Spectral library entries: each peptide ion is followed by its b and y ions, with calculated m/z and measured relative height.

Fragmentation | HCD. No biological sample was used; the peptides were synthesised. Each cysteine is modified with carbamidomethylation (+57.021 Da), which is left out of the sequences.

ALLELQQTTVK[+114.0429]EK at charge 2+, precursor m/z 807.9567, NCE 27
```text
147.113	10 y_1
185.128	43 b_2
276.155	18 y_2
298.213	44 b_3
427.255	76 b_4
518.293	59 y_3
538.291	11 y_8++
540.339	27 b_5
594.833	13 y_9++
617.362	24 y_4
659.354	14 y_10++
668.398	16 b_6
715.896	45 y_11++
718.409	34 y_5
772.438	4 y_12++
796.456	12 b_7
819.457	73 y_6
897.504	9 b_8
947.516	80 y_7
998.552	2 b_9
1075.574	100 y_8
1097.620	3 b_10
1188.658	75 y_9
1317.701	41 y_10
1339.758	5 b_11
1430.785	13 y_11
1468.801	2 b_12
```

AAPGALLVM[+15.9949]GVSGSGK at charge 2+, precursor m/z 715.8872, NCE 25
```text
348.188	1 y_4
368.193	3 b_5
435.220	3 y_5
481.277	4 b_6
591.310	4 y_7
594.361	4 b_7
644.850	100 y_14++
680.369	2 y_15++
693.429	2 b_8
738.345	5 y_8
837.413	8 y_9
950.498	7 y_10
1063.582	4 y_11
1191.640	1 y_13
1288.693	2 y_14
```

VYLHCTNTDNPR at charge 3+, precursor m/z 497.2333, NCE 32
```text
136.589	1 y_2++
175.119	16 y_1
263.139	21 b_2
272.172	43 y_2
301.648	3 y_5++
386.215	77 y_3
444.705	3 b_7++
489.209	3 y_8++
495.229	4 b_8++
501.242	55 y_4
513.282	6 b_4
557.738	100 y_9++
602.289	56 y_5
614.280	30 y_10++
673.313	4 b_5
695.812	40 y_11++
716.332	25 y_6
774.360	5 b_6
817.380	33 y_7
888.403	6 b_7
977.411	74 y_8
1114.469	9 y_9
```

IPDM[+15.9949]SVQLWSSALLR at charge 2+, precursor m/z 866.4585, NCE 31
```text
175.119	18 y_1
211.144	8 b_2
288.203	9 y_2
326.171	11 b_3
401.287	6 y_3
472.324	5 y_4
473.206	8 b_4
559.356	18 y_5
560.238	5 b_5
646.388	53 y_6
659.307	6 b_6
787.365	17 b_7
809.917	62 y_14++
832.468	81 y_7
900.450	6 b_8
945.552	60 y_8
1073.610	100 y_9
1172.679	29 y_10
1259.711	33 y_11
1406.746	6 y_12
1521.773	14 y_13
1618.826	2 y_14
```

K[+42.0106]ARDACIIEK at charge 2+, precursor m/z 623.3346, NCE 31
```text
147.113	49 y_1
276.155	39 y_2
372.677	31 b_6++
389.239	29 y_3
429.219	13 b_7++
744.346	60 b_6
857.430	100 b_7
970.514	71 b_8
1099.556	37 b_9
```

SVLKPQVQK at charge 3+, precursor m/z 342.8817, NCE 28
```text
147.113	13 y_1
187.108	7 b_2
275.171	4 y_2
300.179	8 y_5++
364.227	7 y_6++
374.240	10 y_3
440.766	2 b_8++
502.298	4 y_4
599.351	100 y_5
727.446	5 y_6
```

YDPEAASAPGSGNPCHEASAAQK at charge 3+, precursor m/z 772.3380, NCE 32
```text
147.113	7 y_1
275.171	5 y_2
279.098	8 b_2
346.208	4 y_3
417.246	3 y_4
501.227	2 y_9++
504.278	4 y_5
505.193	3 b_4
549.753	9 y_10++
575.315	7 y_6
576.230	7 b_5
606.775	3 y_11++
635.286	3 y_12++
647.267	4 b_6
678.802	3 y_13++
704.357	7 y_7
707.312	5 y_14++
755.839	100 y_15++
791.357	18 y_16++
805.336	2 b_8
834.873	15 y_17++
841.416	9 y_8
870.392	11 y_18++
905.910	13 y_19++
970.432	2 y_20++
1001.447	3 y_9
1018.958	2 y_21++
1098.500	26 y_10
1212.543	2 y_11
1269.564	5 y_12
1413.618	4 y_14
1510.670	13 y_15
```

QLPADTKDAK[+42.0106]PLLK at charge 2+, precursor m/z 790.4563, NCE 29
```text
147.113	4 y_1
242.150	10 b_2
260.197	1 y_2
470.334	12 y_4
528.327	5 y_9++
585.840	5 y_10++
640.439	2 y_5
669.885	100 y_12++
711.476	5 y_6
726.427	4 y_13++
826.503	8 y_7
869.436	9 b_8
954.598	5 y_8
1055.646	9 y_9
1170.673	6 y_10
1241.710	4 y_11
1338.763	29 y_12
```

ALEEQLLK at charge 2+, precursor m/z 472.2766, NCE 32
```text
147.113	27 y_1
185.128	48 b_2
260.197	28 y_2
314.171	3 b_3
373.281	14 y_3
436.758	4 y_7++
443.214	1 b_4
501.340	11 y_4
571.272	2 b_5
630.382	36 y_5
684.356	2 b_6
759.425	100 y_6
872.509	6 y_7
```

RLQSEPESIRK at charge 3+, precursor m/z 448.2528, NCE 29
```text
147.113	4 y_1
199.629	4 b_3++
243.145	3 b_4++
252.169	8 y_4++
270.192	17 b_2
303.214	4 y_2
307.666	3 b_5++
365.216	81 y_6++
398.251	45 b_3
416.298	7 y_3
485.283	58 b_4
503.330	56 y_4
614.326	100 b_5
632.373	32 y_5
729.425	67 y_6
840.421	4 b_7
```

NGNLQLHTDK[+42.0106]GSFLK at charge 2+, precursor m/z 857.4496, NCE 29
```text
147.113	28 y_1
172.072	17 b_2
260.197	21 y_2
286.115	35 b_3
399.199	25 b_4
407.265	9 y_3
527.257	9 b_5
551.319	13 y_5
640.341	6 b_6
654.321	9 b_12++
714.896	19 y_12++
721.424	43 y_6
771.917	7 y_13++
777.400	20 b_7
800.428	19 y_14++
836.451	20 y_7
878.448	7 b_8
937.499	52 y_8
993.475	10 b_9
1074.558	100 y_9
1163.580	7 b_10
1187.642	55 y_10
1307.634	9 b_12
1315.700	10 y_11
1428.785	6 y_12
1454.702	6 b_13
1567.786	7 b_14
```

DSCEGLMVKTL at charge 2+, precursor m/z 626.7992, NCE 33
```text
132.102	35 y_1
203.066	22 b_2
233.150	49 y_2
361.245	100 y_3
363.097	20 b_3
460.313	25 y_4
492.139	6 b_4
549.161	12 b_5
591.353	24 y_5
662.245	17 b_6
704.438	7 y_6
761.459	25 y_7
793.286	9 b_7
890.502	19 y_8
892.354	6 b_8
1050.532	4 y_9
1121.497	4 b_10
```

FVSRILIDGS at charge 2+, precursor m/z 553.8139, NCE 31
```text
106.050	37 y_1
163.071	42 y_2
247.144	30 b_2
278.098	19 y_3
302.184	5 b_5++
358.726	8 b_6++
391.182	9 y_4
490.277	18 b_4
603.361	28 b_5
716.445	100 b_6
773.452	5 y_7
829.529	81 b_7
860.484	99 y_8
944.556	78 b_8
959.552	14 y_9
1001.578	21 b_9
```

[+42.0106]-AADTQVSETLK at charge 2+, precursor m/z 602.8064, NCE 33
```text
147.113	54 y_1
185.092	50 b_2
260.197	19 y_2
300.119	46 b_3
361.245	37 y_3
401.167	28 b_4
453.251	2 y_8++
490.287	23 y_4
577.319	100 y_5
628.294	10 b_6
676.388	77 y_6
804.446	29 y_7
905.494	31 y_8
1020.521	19 y_9
1091.558	4 y_10
```